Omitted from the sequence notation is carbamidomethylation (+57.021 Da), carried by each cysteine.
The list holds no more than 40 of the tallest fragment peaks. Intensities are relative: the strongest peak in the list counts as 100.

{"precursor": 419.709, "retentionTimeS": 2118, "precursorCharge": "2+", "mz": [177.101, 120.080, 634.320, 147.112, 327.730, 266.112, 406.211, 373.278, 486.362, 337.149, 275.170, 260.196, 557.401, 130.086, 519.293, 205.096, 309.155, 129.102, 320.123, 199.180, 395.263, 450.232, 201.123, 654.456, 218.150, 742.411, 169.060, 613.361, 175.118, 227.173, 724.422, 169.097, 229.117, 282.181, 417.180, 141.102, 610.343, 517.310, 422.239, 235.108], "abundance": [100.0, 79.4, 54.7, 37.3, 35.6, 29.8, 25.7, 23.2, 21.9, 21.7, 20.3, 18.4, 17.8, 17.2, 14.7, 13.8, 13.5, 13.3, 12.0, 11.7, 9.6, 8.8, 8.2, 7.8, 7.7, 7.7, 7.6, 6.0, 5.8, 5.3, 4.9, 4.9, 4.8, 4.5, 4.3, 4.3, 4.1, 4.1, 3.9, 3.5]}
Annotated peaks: 120.080 = immonium F | 129.102 = y1-H2O | 130.086 = y1-NH3 | 147.112 = y1 | 177.101 = a2 | 201.123 = y2-NH3 | 205.096 = b2 | 218.150 = y2 | 229.117 = int(DI) | 275.170 = y3 | 320.123 = b3 | 406.211 = y4 | 417.180 = int(DIMG) | 519.293 = y5 | 634.320 = y6
Sequences that fit: {"GFDIMGAK": "99%"}
Molecular formula: C37H59N9O11S
From protein: RING-type domain-containing protein (CELE_R74.8, O45722)
Position in protein: 338-345
Organism: Caenorhabditis elegans
Precursor neutral mass: 837.403 Da
Residues whose order the peaks leave open: G1-F2

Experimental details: In terms of species, the sample is from Caenorhabditis elegans. Sample conditions: material: embryos; treatment: heat stress (26 °C); extract: GFP-Trap immunoprecipitation. The peptides result from digestion with trypsin. Tandem mass spectra were obtained on Orbitrap Exploris 480 by means of HCD fragmentation.